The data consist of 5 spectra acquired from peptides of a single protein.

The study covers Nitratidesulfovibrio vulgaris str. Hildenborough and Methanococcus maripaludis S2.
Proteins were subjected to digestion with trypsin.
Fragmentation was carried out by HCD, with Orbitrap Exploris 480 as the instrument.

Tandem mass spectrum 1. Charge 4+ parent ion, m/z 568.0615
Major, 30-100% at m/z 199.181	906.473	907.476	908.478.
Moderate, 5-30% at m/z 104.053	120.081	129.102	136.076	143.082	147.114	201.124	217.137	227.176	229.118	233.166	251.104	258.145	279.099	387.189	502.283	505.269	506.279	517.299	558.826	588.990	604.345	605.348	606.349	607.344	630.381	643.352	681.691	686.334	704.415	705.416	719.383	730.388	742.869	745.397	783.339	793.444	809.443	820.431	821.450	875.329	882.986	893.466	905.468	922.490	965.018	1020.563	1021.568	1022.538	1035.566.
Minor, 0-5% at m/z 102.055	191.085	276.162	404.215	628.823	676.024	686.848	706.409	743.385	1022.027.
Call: IIDYFKDNPKIEYILQEK
Posterior probability: 99%
Peak labels: 199.181 [a(2)]; 227.176 [b(2)]; 681.691 [y(16)^3]; 129.102 [y(1)-H2O]; 136.076 [Imm-Y]; 882.986 [y(14)^2]; 719.383 [y(17)^3]; 120.081 [Imm-F]; 922.490 [y(7)]; 820.431 [b(13)^2]; 809.443 [y(13)^2]; 1035.566 [y(8)]; 517.299 [y(4)]; 643.352 [y(15)^3]; 793.444 [y(6)]; 630.381 [y(5)]; 745.397 [y(12)^2]; 905.468 [y(7)-NH3]; 387.189 [y(3)-NH3]; 730.388 [b(12)-NH3^2]; 505.269 [b(4)]; 147.114 [y(1)]; 588.990 [y(14)^3]; 258.145 [y(2)-H2O]; 404.215 [y(3)]; 1022.027 [y(16)^2]; 102.055 [Imm-E]

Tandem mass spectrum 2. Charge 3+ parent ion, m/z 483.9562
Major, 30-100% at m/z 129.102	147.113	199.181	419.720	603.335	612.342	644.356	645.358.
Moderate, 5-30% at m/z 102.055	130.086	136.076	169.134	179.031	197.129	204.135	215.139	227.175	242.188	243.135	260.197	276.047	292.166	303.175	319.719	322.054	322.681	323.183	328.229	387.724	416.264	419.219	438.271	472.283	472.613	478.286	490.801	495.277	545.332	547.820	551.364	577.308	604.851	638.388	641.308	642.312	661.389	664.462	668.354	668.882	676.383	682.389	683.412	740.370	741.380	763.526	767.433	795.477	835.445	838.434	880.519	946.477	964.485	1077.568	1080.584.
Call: LIENGKLHGVELK
Posterior probability: 99%
Peak labels: 129.102 [y(1)-H2O]; 199.181 [a(2)]; 612.342 [y(11)^2]; 603.335 [y(11)-H2O^2]; 147.113 [y(1)]; 668.882 [y(12)^2]; 547.820 [y(10)^2]; 682.389 [y(6)]; 260.197 [y(2)]; 545.332 [y(5)]; 795.477 [y(7)]; 130.086 [y(1)-NH3]; 227.175 [b(2)]; 102.055 [Imm-E]; 490.801 [y(9)^2]; 242.188 [y(2)-H2O]

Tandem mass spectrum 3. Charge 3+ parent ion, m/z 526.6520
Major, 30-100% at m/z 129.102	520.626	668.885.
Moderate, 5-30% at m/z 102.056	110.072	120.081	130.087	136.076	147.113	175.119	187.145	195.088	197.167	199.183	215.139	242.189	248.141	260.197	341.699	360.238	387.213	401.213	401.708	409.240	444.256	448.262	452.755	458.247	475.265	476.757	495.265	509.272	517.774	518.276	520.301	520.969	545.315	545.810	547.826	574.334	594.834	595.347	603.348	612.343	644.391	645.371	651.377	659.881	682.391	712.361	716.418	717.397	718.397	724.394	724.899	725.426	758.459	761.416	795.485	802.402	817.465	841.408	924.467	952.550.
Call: KLIENGKLHGVELK
Posterior probability: 99%
Peak labels: 129.102 [y(1)-H2O]; 668.885 [y(12)^2]; 725.426 [y(13)^2]; 147.113 [y(1)]; 110.072 [Imm-H]; 612.343 [y(11)^2]; 260.197 [y(2)]; 682.391 [y(6)]; 659.881 [b(12)^2]; 130.087 [y(1)-NH3]; 341.699 [y(6)^2]; 716.418 [b(13)^2]; 242.189 [b(2)]; 102.056 [Imm-E]; 547.826 [y(10)^2]

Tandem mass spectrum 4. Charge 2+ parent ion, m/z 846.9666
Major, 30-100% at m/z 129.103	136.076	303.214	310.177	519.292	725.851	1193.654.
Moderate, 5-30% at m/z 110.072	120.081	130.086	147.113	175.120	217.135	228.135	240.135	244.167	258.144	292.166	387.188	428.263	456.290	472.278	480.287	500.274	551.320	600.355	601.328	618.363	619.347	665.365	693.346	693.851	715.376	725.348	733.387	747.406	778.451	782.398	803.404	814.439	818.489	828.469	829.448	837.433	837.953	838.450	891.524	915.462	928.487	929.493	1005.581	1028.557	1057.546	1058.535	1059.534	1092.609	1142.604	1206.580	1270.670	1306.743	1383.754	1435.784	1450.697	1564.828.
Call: KEEITSNLINAGIYK
Posterior probability: 99%
Peak labels: 129.103 [y(1)-H2O]; 1193.654 [y(11)]; 310.177 [y(2)]; 136.076 [Imm-Y]; 1092.609 [y(10)]; 665.365 [y(6)]; 838.450 [parent-NH3^2]; 147.113 [y(1)]; 837.953 [parent-H2O^2]; 240.135 [b(2)-H2O]; 1435.784 [y(13)]; 778.451 [y(7)]; 1383.754 [b(13)]; 1270.670 [b(12)]; 500.274 [b(4)]; 1005.581 [y(9)]; 1564.828 [y(14)]; 292.166 [y(2)-H2O]; 480.287 [y(4)]; 387.188 [b(3)]; 130.086 [y(1)-NH3]; 891.524 [y(8)]; 1028.557 [b(9)]; 1306.743 [y(12)]; 258.144 [b(2)]; 228.135 [int NL]; 472.278 [a(4)]; 1142.604 [b(10)]; 551.320 [y(5)]; 601.328 [b(5)]

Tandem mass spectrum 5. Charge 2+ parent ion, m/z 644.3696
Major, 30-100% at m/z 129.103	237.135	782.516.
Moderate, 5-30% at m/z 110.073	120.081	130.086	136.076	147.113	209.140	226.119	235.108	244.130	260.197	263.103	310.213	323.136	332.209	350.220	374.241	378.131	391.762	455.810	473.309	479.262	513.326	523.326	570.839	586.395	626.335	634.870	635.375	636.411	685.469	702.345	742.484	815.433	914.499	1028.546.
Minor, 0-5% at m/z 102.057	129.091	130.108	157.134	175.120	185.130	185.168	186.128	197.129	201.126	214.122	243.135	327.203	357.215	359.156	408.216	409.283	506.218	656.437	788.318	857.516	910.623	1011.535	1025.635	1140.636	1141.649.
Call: FDDKPVIVNIK
Posterior probability: 99%
Peak labels: 782.516 [y(7)]; 129.103 [y(1)-H2O]; 244.130 [int DK]; 120.081 [Imm-F]; 147.113 [y(1)]; 378.131 [b(3)]; 1028.546 [b(9)]; 374.241 [y(3)]; 815.433 [b(7)]; 473.309 [y(4)]; 636.411 [int PVIVNI]; 523.326 [int PVIVN]; 263.103 [b(2)]; 130.086 [y(1)-NH3]; 513.326 [y(9)^2]; 570.839 [y(10)^2]; 586.395 [y(5)]; 455.810 [y(8)^2]; 260.197 [y(2)]; 914.499 [b(8)]; 310.213 [int PVI]; 685.469 [y(6)]; 235.108 [a(2)]; 391.762 [y(7)^2]; 702.345 [b(6)]; 409.283 [int PVIV]; 197.129 [int PV]; 1025.635 [y(9)]; 359.156 [int DDK]; 357.215 [y(3)-NH3]; 327.203 [int IVN]; 408.216 [b(7)^2]; 130.108 [y(1)-H2O isotope]

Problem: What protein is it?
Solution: Bifunctional protein GlmU (MMP1076, Q6LYB5, Methanococcus maripaludis).

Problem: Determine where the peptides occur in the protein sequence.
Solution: IIDYFKDNPKIEYILQEK (59-76), KEEITSNLINAGIYK (149-163), KLIENGKLHGVELK (191-204), LIENGKLHGVELK (192-204), FDDKPVIVNIK (334-344).

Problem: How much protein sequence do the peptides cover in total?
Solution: Coverage by residue: 58 of 411 (14%).